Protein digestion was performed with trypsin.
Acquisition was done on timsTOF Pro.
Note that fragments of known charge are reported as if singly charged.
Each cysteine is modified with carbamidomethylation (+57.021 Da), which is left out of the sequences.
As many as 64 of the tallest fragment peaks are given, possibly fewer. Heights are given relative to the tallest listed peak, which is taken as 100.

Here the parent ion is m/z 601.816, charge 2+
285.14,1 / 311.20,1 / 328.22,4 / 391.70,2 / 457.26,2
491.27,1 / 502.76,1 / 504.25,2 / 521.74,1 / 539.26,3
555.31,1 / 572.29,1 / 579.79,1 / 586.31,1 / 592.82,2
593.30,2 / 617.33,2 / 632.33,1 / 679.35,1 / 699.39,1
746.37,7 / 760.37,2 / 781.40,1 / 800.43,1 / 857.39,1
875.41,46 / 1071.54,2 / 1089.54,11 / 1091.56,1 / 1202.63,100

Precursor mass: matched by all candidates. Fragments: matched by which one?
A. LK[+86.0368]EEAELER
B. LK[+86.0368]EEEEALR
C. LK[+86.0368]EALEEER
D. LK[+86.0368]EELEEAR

D, i.e. LK[+86.0368]EELEEAR. Matched b and y ions stand at 7 for A, 7 for B, 5 for C and 9 for D.

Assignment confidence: 0.90
Peak annotations:
- b4-NH3^2, 285.14
- b2-NH3, 311.20
- b2, 328.22
- b3, 457.26
- y4, 504.25
- b4, 586.31
- p-H2O^2, 592.82
- p-NH3^2, 593.30
- y5, 617.33
- b5, 699.39
- y6, 746.37
- y7-H2O, 857.39
- y7, 875.41
- y8-H2O, 1071.54
- y8, 1089.54
- p, 1202.63